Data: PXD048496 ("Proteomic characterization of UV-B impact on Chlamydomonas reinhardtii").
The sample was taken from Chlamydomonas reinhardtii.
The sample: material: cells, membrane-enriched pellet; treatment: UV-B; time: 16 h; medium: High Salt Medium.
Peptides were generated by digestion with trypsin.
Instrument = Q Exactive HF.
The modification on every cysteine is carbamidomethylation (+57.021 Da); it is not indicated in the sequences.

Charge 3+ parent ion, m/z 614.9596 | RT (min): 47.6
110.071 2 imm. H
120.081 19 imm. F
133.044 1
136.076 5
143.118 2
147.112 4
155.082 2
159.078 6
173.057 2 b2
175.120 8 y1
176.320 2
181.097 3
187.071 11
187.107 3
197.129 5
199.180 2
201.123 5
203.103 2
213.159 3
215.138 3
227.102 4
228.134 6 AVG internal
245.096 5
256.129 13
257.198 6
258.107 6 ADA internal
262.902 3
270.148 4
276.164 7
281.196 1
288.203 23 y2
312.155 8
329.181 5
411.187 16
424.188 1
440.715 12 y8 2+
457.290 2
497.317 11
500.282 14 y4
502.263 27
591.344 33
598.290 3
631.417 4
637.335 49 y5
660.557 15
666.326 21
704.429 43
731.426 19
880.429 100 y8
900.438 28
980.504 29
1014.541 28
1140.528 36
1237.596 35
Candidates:
- DGFTSVADAVGADHPDIR (confidence 90%)
Monoisotopic mass: 1841.8544 Da
Intensity explained: 34%
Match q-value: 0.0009
Taxon: Chlamydomonas reinhardtii